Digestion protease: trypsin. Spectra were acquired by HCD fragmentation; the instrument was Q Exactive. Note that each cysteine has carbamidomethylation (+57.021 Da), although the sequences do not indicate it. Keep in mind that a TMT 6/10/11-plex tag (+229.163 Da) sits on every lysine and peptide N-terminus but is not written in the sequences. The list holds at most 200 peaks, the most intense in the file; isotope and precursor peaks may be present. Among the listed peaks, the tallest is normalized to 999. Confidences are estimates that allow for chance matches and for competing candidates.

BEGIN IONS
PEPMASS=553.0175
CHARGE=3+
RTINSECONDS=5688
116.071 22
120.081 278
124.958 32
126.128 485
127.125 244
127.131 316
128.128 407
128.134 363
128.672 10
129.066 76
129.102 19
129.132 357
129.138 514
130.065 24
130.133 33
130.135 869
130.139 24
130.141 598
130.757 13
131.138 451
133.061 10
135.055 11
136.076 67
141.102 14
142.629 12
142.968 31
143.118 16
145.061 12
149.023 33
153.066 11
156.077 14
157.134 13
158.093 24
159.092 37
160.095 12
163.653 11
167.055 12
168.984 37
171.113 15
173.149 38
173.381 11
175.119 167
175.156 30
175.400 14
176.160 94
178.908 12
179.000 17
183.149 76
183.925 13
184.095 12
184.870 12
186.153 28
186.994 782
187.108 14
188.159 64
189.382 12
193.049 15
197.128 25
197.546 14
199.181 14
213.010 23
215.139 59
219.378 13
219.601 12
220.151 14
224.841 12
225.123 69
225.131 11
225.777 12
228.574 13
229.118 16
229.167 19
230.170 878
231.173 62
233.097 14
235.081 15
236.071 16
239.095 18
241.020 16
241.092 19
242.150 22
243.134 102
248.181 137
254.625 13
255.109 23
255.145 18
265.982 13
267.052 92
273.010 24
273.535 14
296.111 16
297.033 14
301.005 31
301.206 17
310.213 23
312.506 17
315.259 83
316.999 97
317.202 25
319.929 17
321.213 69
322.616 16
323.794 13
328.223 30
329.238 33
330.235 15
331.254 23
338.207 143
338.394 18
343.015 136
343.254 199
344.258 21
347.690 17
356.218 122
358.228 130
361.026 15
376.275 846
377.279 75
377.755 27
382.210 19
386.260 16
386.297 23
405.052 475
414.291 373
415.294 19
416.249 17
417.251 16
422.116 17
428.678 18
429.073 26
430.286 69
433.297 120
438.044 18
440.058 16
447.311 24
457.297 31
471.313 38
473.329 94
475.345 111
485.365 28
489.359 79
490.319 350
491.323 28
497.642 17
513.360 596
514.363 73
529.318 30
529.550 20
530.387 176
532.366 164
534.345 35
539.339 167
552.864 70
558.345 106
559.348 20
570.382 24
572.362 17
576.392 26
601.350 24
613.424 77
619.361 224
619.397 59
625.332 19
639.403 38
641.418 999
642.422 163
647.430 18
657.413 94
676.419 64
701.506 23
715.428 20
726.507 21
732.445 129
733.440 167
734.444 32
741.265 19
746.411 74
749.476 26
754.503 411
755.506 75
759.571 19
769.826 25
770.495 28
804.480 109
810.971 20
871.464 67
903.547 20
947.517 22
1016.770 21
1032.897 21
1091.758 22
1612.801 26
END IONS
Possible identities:
  LAVQLVAGGSGVK (prob. 99%)
Modifications: only the fixed ones
Chemical formula: C69[13C]8H135N17[15N]2O20
Calculated monoisotopic mass: 1656.0340 Da
Cleavages seen: 12 of 12
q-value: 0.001
Measured neutral mass: 1656.031 Da
Fragment ions: y1+ 376.275, y2+ 475.345, y3+ 532.366, y4+ 619.397, y5+ 676.419, y6+ 733.440, y7+ 804.480, y8+ 903.547, b1+ 343.254, b2+ 414.291, b3+ 513.360, b4+ 641.418, b5+ 754.503, y6-H2O+ 715.428, a1+ 315.259, a2+ 386.297, a3+ 485.365, a4+ 613.424, a5+ 726.507, tag ion 230.170, tag reporter 126.128, tag reporter 127.125, tag reporter 127.131, tag reporter 128.128, tag reporter 128.134, tag reporter 129.132, tag reporter 129.138, tag reporter 130.133, tag reporter 130.135, tag reporter 130.139, tag reporter 130.141, tag reporter 131.138, tag ion isotope 231.173, b1+ isotope 344.258, y1+ isotope 377.279, b2+ isotope 415.294, b3+ isotope 514.363, b4+ isotope 642.422, y6+ isotope 734.444, b5+ isotope 755.506